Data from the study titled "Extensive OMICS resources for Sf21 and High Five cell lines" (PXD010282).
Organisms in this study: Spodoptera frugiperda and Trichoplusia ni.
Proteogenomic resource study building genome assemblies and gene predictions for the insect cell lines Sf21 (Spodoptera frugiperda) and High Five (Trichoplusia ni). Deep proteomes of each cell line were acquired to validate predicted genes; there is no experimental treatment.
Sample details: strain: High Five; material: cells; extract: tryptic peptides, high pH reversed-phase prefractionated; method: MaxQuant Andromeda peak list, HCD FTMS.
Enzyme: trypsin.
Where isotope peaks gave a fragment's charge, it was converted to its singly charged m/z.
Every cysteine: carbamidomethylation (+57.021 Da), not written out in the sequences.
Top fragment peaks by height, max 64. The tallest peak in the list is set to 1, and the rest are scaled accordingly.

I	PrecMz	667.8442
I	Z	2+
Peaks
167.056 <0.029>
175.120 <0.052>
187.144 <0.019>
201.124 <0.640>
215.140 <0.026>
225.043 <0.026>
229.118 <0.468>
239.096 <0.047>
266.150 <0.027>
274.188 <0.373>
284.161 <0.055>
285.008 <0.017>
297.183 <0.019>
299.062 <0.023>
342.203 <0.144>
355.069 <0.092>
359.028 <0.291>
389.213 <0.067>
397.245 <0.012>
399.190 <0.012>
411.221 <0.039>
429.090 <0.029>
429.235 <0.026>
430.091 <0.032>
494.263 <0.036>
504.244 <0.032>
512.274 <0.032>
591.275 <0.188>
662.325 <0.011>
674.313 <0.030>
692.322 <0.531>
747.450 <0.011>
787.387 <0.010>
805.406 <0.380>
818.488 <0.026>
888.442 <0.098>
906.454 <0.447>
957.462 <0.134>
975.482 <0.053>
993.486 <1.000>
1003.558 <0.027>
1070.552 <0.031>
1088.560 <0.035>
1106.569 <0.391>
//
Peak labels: y9 (993.486) | a2 (201.124) | y6 (692.322) | b2 (229.118) | y8 (906.454) | y10 (1106.569) | y7 (805.406) | y2 (274.188) | y5 (591.275) | b3 (342.203) | y8-H2O (888.442) | y3 (389.213) | y9-H2O (975.482) | y1 (175.120) | b4-H2O (411.221) | y10-H2O (1088.560) | y4 (504.244) | b5-H2O (512.274) | y6-H2O (674.313) | b4 (429.235) | TL internal (215.140) | TL-CO internal (187.144)
Candidate sequences:
1. DILSTLTSDDVR (0.99)
PTMs: none | Calculated mass: 1333.6725 Da | Backbone bonds with an ion: 10 of 11 | Residues whose order the peaks leave open: D1-I2